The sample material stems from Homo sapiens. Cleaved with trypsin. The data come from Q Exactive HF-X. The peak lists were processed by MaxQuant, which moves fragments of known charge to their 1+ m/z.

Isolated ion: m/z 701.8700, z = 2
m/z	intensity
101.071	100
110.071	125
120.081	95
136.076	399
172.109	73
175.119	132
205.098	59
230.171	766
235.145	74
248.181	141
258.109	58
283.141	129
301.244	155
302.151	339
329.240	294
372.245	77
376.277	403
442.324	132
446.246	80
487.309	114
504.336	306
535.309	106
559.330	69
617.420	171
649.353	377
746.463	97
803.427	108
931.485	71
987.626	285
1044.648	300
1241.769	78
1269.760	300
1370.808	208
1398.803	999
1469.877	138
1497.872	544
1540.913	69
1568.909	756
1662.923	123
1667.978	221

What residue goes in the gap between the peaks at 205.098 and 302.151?
Measured gap 97.053 versus residue mass 97.053: a match to proline (P).

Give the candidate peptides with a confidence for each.
- (+229.16)-AAYNPGQAVPW [99%]

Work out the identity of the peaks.
101.071 = imm. Q, 136.076 = imm. Y, 205.098 = y1, 230.171 = whole tag, 302.151 = y2, 372.245 = b2, 535.309 = b3, 649.353 = b4, 803.427 = b6, 931.485 = b7

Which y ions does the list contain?
y1 and y2.